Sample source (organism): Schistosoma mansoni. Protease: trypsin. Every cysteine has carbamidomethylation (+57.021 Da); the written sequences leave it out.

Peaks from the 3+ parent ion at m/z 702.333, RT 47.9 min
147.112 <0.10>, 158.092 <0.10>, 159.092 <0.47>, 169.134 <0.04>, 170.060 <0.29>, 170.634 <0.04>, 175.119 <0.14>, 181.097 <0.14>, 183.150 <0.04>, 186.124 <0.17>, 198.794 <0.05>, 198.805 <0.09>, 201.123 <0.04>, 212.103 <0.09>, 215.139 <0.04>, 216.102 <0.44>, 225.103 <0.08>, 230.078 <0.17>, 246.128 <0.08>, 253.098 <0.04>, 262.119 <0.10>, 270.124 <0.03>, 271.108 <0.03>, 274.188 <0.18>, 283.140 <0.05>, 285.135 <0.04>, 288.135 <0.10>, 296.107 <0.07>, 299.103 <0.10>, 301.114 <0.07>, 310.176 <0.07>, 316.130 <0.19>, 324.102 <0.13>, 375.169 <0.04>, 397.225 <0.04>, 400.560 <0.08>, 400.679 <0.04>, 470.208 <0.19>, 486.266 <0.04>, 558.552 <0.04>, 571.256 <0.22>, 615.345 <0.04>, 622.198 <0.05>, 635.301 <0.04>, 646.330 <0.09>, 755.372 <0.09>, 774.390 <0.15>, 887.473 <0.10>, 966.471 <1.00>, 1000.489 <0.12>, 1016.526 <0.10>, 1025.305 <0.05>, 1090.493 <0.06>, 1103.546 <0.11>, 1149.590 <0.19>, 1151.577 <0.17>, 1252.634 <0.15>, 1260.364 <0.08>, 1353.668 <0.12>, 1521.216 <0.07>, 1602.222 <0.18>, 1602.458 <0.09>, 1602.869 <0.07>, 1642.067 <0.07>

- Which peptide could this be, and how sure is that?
  WEYCLTTGKPNAITCYK
Probability correct: 99%

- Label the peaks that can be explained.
  147.112 y1, 159.092 W immonium, 283.140 internal PNA, 288.135 a2, 310.176 y2, 316.130 b2, 375.169 internal CLT, 470.208 y3, 571.256 y4, 755.372 y6, 966.471 y8, 1151.577 y10, 1252.634 y11, 1353.668 y12

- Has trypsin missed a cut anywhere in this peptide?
  Missed sites: 0.

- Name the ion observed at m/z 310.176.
  m/z: 310.176 | Ion: y2 | Description: the last 2 residues (YK), charge 1+

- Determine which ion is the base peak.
  The ion observed at m/z 966.471 is y8. It represents the last 8 residues (PNAITCYK), charge 1+.